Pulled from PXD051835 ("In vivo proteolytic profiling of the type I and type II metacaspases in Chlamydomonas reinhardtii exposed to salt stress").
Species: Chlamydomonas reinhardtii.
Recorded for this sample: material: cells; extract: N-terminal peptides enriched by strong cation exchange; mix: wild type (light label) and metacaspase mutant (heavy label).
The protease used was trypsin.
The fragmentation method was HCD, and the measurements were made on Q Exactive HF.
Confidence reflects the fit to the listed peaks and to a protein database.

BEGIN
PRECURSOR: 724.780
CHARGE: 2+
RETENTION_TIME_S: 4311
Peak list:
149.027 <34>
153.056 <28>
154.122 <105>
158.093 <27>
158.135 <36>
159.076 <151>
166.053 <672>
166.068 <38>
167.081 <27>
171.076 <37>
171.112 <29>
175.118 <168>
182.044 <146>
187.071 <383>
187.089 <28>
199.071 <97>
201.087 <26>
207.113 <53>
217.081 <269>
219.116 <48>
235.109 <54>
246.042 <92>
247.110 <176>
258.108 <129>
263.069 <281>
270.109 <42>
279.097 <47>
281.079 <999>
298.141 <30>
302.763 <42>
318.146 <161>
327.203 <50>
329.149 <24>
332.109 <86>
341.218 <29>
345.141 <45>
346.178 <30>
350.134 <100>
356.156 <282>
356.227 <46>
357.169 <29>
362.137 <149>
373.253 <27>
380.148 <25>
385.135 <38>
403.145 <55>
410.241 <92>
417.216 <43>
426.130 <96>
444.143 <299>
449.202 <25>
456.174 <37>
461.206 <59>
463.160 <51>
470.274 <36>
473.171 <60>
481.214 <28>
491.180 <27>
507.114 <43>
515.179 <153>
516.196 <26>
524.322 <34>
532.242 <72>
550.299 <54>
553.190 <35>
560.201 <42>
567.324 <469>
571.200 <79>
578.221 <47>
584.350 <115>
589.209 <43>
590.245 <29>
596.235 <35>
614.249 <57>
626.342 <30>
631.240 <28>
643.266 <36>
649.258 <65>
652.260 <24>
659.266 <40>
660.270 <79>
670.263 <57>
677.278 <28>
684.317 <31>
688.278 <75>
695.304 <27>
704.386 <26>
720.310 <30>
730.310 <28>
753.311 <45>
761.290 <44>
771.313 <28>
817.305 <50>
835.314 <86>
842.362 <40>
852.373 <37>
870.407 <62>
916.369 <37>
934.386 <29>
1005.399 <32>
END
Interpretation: GEASEDVM[Oxidation]VAYDM[Oxidation] - 99%
Modified residues: oxidation on M8 and oxidation on M13; Molecular formula: C58H89N13O26S2; Cleavages seen: 10 of 12; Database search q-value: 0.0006; Protein match: Importin N-terminal domain-containing protein (CHLRE_11g482750v5, A0A2K3D8U6); Location: 1290-1302; Observed mass: 1447.545 Da
Explained peaks: 159.076 a2, 166.053 y1, 171.112 internal VA, 187.071 b2, 201.087 internal EA, 207.113 internal AY-CO, 217.081 y2-CH4SO, 219.116 internal VM[Oxidation]-CO, 235.109 internal AY, 247.110 internal VM[Oxidation], 258.108 b3, 263.069 y2-H2O, 279.097 internal YD, 281.079 y2, 318.146 internal M[Oxidation]VA, 332.109 internal SED, 345.141 b4, 346.178 internal VM[Oxidation]V, 350.134 internal AYD, 362.137 internal DVM[Oxidation], 380.148 y3-CH4SO, 403.145 internal ASED, 417.216 internal VM[Oxidation]VA, 426.130 y3-H2O, 444.143 y3, 449.202 internal VAYD, 456.174 b5-H2O, 461.206 internal DVM[Oxidation]V, 481.214 internal M[Oxidation]VAY, 491.180 internal EDVM[Oxidation], 515.179 y4, 571.200 b6-H2O, 589.209 b6, 596.235 y5-H2O, 614.249 y5, 670.263 b7-H2O, 688.278 b7, 761.290 y6, 771.313 b8-CH4SO, 817.305 b8-H2O, 835.314 b8, 916.369 b9-H2O, 934.386 b9